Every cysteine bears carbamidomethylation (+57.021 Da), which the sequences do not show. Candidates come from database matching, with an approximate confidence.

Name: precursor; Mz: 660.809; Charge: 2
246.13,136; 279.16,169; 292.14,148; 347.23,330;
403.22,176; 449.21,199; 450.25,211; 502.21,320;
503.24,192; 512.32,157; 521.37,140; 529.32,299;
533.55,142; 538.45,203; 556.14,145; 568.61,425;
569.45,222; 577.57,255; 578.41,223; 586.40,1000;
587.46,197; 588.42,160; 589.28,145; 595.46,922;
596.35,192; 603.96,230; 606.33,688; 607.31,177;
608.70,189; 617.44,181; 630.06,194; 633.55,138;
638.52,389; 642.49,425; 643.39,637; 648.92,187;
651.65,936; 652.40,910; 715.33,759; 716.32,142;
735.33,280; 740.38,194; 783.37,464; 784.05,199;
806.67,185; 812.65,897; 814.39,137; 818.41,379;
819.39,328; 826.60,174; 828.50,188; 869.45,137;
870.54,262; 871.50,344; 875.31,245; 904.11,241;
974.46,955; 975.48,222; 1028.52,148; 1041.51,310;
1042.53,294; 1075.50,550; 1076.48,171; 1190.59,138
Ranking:
#1 DNKDLECVTNL (almost certain, 99%)
Mods: only the fixed ones
Elemental formula: C53H89N15O22S
Backbone bonds with an ion: 6 of 10
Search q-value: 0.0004
Protein: Lysosomal protective protein (CTSA, P10619)
Precursor neutral mass: 1319.603 Da
Assignments:
246.13,136 (y2+); 279.16,169 (?); 292.14,148 (?); 347.23,330 (y3+);
403.22,176 (?); 449.21,199 (?); 450.25,211 (?); 502.21,320 (?);
503.24,192 (?); 512.32,157 (?); 521.37,140 (?); 529.32,299 (?);
533.55,142 (?); 538.45,203 (b9++); 556.14,145 (?); 568.61,425 (?);
569.45,222 (?); 577.57,255 (?); 578.41,223 (?); 586.40,1000 (b5+);
587.46,197 (b5+ isotope); 588.42,160 (?); 589.28,145 (?); 595.46,922 (b10++);
596.35,192 (?); 603.96,230 (?); 606.33,688 (y5+); 607.31,177 (y5+ isotope);
608.70,189 (?); 617.44,181 (?); 630.06,194 (?); 633.55,138 (?);
638.52,389 (?); 642.49,425 (?); 643.39,637 (?); 648.92,187 (?);
651.65,936 (prec-H2O++); 652.40,910 (?); 715.33,759 (b6+); 716.32,142 (b6+ isotope);
735.33,280 (y6+); 740.38,194 (?); 783.37,464 (?); 784.05,199 (?);
806.67,185 (?); 812.65,897 (?); 814.39,137 (?); 818.41,379 (?);
819.39,328 (?); 826.60,174 (?); 828.50,188 (?); 869.45,137 (?);
870.54,262 (?); 871.50,344 (?); 875.31,245 (b7+); 904.11,241 (?);
974.46,955 (b8+); 975.48,222 (b8+ isotope); 1028.52,148 (?); 1041.51,310 (?);
1042.53,294 (?); 1075.50,550 (b9+); 1076.48,171 (b9+ isotope); 1190.59,138 (?)

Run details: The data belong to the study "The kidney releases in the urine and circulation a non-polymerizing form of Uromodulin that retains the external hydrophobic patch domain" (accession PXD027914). The biological material was derived from Homo sapiens. Sample conditions: method: Orbitrap Fusion Lumos, chymotrypsin digest, CID. The protease here was chymotrypsin. Which fragmentation method? CID. Fragment masses are of low resolution, good to about 0.5 m/z.